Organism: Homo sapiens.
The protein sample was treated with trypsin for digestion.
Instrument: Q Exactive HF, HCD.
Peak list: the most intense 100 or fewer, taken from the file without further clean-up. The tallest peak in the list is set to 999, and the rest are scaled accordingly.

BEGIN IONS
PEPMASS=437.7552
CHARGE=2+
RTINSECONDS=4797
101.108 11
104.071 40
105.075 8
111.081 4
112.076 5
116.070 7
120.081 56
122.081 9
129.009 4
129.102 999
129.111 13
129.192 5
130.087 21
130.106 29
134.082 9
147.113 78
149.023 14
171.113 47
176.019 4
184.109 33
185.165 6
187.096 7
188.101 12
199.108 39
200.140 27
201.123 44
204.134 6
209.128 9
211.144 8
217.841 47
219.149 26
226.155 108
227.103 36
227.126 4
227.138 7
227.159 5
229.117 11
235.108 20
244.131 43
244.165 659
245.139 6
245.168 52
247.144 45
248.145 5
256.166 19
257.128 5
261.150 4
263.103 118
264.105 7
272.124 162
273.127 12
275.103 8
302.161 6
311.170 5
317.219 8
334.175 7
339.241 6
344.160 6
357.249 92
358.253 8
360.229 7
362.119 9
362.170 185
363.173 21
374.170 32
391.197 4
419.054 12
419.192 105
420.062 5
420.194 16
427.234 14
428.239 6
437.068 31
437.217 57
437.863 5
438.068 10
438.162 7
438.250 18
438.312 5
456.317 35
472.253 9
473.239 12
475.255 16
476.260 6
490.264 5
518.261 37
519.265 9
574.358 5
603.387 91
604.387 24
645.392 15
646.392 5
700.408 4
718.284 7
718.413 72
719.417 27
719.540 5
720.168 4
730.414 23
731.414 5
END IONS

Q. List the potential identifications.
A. [+57.0215]-VDFVIPK (90%)

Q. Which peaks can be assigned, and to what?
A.
mz,ion
101.108,imm K
120.081,imm F
129.102,a1
130.087,y1-NH3
147.113,y1
211.144,internal IP
219.149,internal FV-CO
226.155,y2-H2O
227.138,y2-NH3
235.108,internal DF-CO
244.131,a2
244.165,y2
245.168,y2+i
247.144,internal FV
248.145,internal FV+i
263.103,internal DF
264.105,internal DF+i
272.124,b2
273.127,b2+i
339.241,y3-H2O
357.249,y3
358.253,y3+i
360.229,internal FVI
362.170,internal DFV
363.173,internal DFV+i
391.197,a3
419.192,b3
420.194,b3+i
456.317,y4
475.255,internal DFVI
476.260,internal DFVI+i
490.264,a4
518.261,b4
519.265,b4+i
603.387,y5
604.387,y5+i
700.408,y6-H2O
718.413,y6
719.417,y6+i

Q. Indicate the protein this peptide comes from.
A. Cold shock domain-containing protein E1 (CSDE1, O75534), residues 289 to 295.